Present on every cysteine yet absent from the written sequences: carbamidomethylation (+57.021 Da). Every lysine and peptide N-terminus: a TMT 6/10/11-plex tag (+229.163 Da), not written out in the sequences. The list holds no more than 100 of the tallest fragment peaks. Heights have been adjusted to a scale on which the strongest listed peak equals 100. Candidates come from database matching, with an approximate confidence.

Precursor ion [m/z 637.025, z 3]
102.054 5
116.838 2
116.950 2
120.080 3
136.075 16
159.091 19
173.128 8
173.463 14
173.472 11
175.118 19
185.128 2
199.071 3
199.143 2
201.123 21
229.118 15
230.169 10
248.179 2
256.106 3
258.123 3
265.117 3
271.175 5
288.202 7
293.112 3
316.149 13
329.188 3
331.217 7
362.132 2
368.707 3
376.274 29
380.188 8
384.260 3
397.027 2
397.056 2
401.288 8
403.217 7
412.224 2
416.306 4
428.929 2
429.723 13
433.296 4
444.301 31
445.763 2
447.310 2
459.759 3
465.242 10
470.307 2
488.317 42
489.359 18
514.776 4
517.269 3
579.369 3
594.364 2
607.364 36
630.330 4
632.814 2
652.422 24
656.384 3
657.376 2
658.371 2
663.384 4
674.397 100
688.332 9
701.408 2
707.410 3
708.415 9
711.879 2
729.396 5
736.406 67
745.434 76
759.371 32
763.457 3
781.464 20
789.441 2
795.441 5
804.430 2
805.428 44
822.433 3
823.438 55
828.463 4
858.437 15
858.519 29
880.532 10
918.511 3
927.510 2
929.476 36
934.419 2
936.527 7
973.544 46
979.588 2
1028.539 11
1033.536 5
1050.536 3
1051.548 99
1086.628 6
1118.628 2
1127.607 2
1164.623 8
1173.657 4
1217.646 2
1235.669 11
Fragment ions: 175.118 = y1 +R, 288.202 = y2 +L, 401.288 = y3 +L, 488.317 = y4 +S, 674.397 = y5 +W, 745.434 = y6 +A, 858.519 = y7 +L, 973.544 = y8 +D, 1086.628 = y9 +L, 1173.657 = y10 +S, 331.217 = b1 +T, 444.301 = b2 +I, 607.364 = b3 +Y, 736.406 = b4 +E, 823.438 = b5 +S, 936.527 = b6 +L, 1051.548 = b7 +D, 1164.623 = b8 +L, 1235.669 = b9 +A, 271.175 = y2-NH3, 384.260 = y3-NH3, 470.307 = y4-H2O, 656.384 = y5-H2O, 657.376 = y5-NH3, 329.188 = y5-NH3(2+), 805.428 = b5-H2O, 918.511 = b6-H2O, 1033.536 = b7-H2O, 416.306 = a2, 579.369 = a3, 708.415 = a4, 795.441 = a5, 173.128 = SL-CO internal, 185.128 = LA internal, 201.123 = SL internal, 229.118 = LD internal, 258.123 = AW internal, 265.117 = YE-CO internal, 293.112 = YE internal, 316.149 = SLD internal, 102.054 = immonium E, 136.075 = immonium Y, 159.091 = immonium W, 230.169 = intact tag
First choice: TIYESLDLAWSLLR
Confidence in the match: very high, 99%
Theoretical neutral mass: 1908.0560 Da; Explained intensity: 70%; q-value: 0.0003; Protein's organism: Chaetomium thermophilum; Precursor neutral mass: 1908.053 Da; Stretches of unproven order: none
Probable co-eluting peptide: AEEEAVAVVEYIK (3+, m/z 636.69): 376.274 = y1, 489.359 = y2, 652.422 = y3, 688.332 = b4, 759.371 = b5, 781.464 = y4, 858.437 = b6, 880.532 = y5, 929.476 = b7, 1028.539 = b8, 1127.607 = b9

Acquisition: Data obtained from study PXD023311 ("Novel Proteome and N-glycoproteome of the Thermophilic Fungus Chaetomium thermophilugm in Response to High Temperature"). Organism(s): Thermochaetoides thermophila. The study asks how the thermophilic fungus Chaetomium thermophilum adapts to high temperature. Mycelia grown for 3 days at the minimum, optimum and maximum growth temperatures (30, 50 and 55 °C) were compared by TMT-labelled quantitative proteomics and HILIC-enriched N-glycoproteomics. Sample conditions: strain: CGMCC 3.17990; material: mycelium; medium: CCM medium; time: 3 days growth; temperature: 30, 50 and 55 °C mixed in one TMT set; fraction: 6. enzyme=trypsin. Mass spectrometer: Q Exactive Plus. Fragmentation method: HCD.